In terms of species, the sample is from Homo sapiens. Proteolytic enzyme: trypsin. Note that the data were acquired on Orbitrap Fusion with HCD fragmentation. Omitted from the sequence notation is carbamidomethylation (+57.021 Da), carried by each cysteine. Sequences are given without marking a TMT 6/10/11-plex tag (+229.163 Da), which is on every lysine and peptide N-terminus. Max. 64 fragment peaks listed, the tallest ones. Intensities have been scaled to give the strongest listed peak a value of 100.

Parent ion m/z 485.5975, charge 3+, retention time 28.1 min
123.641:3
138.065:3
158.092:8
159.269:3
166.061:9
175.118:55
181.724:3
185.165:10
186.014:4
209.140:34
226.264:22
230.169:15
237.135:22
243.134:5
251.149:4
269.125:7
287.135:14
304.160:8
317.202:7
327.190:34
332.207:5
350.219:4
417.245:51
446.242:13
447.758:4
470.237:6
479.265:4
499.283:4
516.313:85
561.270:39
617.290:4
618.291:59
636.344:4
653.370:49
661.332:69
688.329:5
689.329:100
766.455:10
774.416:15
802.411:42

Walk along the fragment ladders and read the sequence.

The precursor ion at m/z 485.5975 carries charge 3+, so its neutral mass is 1453.771 Da.

From the C-terminus, the y series, with water plus one proton (19.018) as its origin:
y1 175.118: +156.100 = R
y2 304.160: +129.042 = E
y3 417.245: +113.085 = L/I
y4 516.313: +99.068 = V
y5 653.370: +137.057 = H
y6 766.455: +113.085 = L/I
From the final y ion to the whole peptide (MH+): 688.32 = an unresolved gap

For the b series, read from the N-terminus and start from a proton (1.007):
b1 317.202: +316.195 = S with the terminal +229.16
b2 446.242: +129.040 = E
b3 561.270: +115.028 = D
b4 618.291: +57.021 = G
b5 689.329: +71.038 = A
b6 802.411: +113.082 = L/I

Matched to SEDGAIHVIER, 1453.773 Da calc. The steps do not tell L from I, so the letters chosen there are not shown by the ladders.

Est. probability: 0.99
Peaks accounted for:
b5	689.33
y4	516.31
a5	661.33
b4	618.29
y1	175.12
y3	417.25
y5	653.37
b6	802.41
b3	561.27
y5^2	327.19
int. HV-28	209.14
int. HV	237.14
tag ion	230.17
a6	774.42
y2-17	287.14
b2	446.24
y6	766.46
y2	304.16
y1-17	158.09
b1	317.20
b7^2	470.24
int. IE	243.13
int. IHV	350.22
y4-17	499.28
y8^2	447.76
int. IH	251.15
y5-17	636.34